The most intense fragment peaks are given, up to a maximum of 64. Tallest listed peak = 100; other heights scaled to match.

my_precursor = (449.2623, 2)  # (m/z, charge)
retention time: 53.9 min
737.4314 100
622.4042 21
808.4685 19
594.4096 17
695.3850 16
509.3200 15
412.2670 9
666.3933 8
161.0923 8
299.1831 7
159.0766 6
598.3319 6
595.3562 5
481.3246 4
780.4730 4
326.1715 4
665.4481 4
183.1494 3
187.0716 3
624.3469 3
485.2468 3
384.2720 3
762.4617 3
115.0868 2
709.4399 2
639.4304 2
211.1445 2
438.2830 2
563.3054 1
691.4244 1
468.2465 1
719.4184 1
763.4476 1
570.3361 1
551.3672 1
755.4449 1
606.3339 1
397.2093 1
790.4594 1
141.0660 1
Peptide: AARLPLDAA (99%)
Modified residues: none; Chemical formula: C39H68N12O12; Theoretical neutral mass: 896.5080 Da; Precursor error: +2.3 ppm; Intensity explained: 81%; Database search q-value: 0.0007; Protein: Transmembrane glycoprotein NMB (GPNMB, Q14956); Organism: Homo sapiens; Measured neutral mass: 896.510 Da; Stretches of unproven order: none
Labelled peaks:
115.0868,a2+
159.0766,internal DA-CO
161.0923,y2+
183.1494,internal LP-CO
187.0716,internal DA
211.1445,internal LP
299.1831,b3+
326.1715,internal PLD
384.2720,a4+
397.2093,internal PLDA
412.2670,b4+
438.2830,internal ARLP
468.2465,y5-H2O+
481.3246,a5+
509.3200,b5+
594.4096,a6+
622.4042,b6+
709.4399,a7+
719.4184,b7-H2O+
737.4314,b7+
755.4449,y7+
780.4730,a8+
790.4594,b8-H2O+
808.4685,b8+

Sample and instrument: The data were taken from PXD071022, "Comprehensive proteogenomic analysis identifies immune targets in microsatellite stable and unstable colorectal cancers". The material is from Homo sapiens. Recorded for this sample: material: primary tumor tissue (colon); clinical group: colorectal adenocarcinoma; extract: HLA class I peptides (W6/32 immunoprecipitation). Measurement was carried out with no protease digestion. The experiment used Orbitrap Ascend as its mass spectrometer.